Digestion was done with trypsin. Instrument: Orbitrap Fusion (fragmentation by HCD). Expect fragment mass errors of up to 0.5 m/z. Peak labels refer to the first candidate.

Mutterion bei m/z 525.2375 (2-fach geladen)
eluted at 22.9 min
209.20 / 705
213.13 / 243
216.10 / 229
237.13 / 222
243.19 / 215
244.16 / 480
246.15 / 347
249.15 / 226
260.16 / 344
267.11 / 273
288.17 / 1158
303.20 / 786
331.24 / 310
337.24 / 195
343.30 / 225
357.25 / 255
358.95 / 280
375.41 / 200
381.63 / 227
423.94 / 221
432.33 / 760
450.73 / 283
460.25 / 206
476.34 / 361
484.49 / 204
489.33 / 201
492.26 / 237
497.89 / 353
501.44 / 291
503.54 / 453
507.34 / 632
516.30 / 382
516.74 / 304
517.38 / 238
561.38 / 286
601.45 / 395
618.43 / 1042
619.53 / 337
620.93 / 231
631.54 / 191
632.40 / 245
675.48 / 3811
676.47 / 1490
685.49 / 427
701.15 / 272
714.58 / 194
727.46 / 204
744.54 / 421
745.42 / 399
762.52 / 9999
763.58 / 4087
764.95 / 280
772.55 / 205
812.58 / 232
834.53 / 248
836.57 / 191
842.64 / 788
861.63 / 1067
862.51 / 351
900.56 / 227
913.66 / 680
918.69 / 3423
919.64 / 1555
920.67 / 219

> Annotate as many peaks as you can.
- 288.17: b3
- 357.25: b4-H2O
- 375.41: b4
- 489.33: b6
- 561.38: y5
- 618.43: y6 or b7
- 675.48: y7
- 676.47: y7 13C
- 744.54: y8-H2O
- 762.52: y8
- 763.58: y8 13C
- 861.63: y9
- 862.51: y9 13C
- 900.56: y10-H2O
- 918.69: y10
- 919.64: y10 13C

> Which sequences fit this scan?
1. MGVSGGEEGAR: high

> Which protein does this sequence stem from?
6-phosphogluconate dehydrogenase, decarboxylating 1, chloroplastic (PGD1, Q9SH69), residues 131 to 141; number of other genes with the same peptide: 5.

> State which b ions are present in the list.
b3, b4 and b6.

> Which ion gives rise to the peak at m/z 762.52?
m/z 762.52 is labelled y8, which refers to the last 8 residues (SGGEEGAR), charge 1+.

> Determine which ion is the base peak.
Peak m/z 762.52 -> y8: the last 8 residues (SGGEEGAR), charge 1+.